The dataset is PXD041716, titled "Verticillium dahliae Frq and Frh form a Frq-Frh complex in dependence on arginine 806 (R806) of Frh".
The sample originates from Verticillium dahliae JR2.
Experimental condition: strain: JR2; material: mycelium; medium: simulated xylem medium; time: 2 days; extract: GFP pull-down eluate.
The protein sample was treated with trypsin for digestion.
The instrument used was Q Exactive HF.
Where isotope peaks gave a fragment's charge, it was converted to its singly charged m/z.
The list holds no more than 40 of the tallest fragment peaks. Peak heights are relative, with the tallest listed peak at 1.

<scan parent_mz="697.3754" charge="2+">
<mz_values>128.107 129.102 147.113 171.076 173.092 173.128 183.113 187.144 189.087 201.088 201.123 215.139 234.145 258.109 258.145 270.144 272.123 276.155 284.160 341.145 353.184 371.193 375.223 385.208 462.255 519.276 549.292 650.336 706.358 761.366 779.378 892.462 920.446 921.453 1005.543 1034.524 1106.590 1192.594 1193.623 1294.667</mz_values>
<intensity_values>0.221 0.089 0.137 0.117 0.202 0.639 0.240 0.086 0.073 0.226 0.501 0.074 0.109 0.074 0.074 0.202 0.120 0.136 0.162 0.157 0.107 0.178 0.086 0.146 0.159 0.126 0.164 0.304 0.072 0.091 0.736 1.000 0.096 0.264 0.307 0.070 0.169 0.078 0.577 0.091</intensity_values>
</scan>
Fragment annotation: y1 +K at 147.113 | y2 +E at 276.155 | y3 +V at 375.223 | y4 +S at 462.255 | y5 +S at 549.292 | y6 +T at 650.336 | y7 +E at 779.378 | y8 +L at 892.462 | y9 +L at 1005.543 | y10 +T at 1106.590 | y11 +S at 1193.623 | y12 +T at 1294.667 | b2 +VT at 201.123 | y1-H2O at 129.102 | y2-H2O at 258.145 | y7-H2O at 761.366 | b2-H2O at 183.113 | b3-H2O at 270.144 | b4-H2O at 371.193 | a2 at 173.128 | TS-H2O internal at 171.076 | TL-CO internal at 187.144 | TS internal at 189.087 | TL internal at 215.139
Leading candidate: VTSTLLETSSVEK (prob. 0.99)
Mods: none
Monoisotopic mass: 1392.7348 Da
Explained intensity: 74%
From protein: Proteasome subunit alpha type (BJF96_g149, A0A444S5Q9)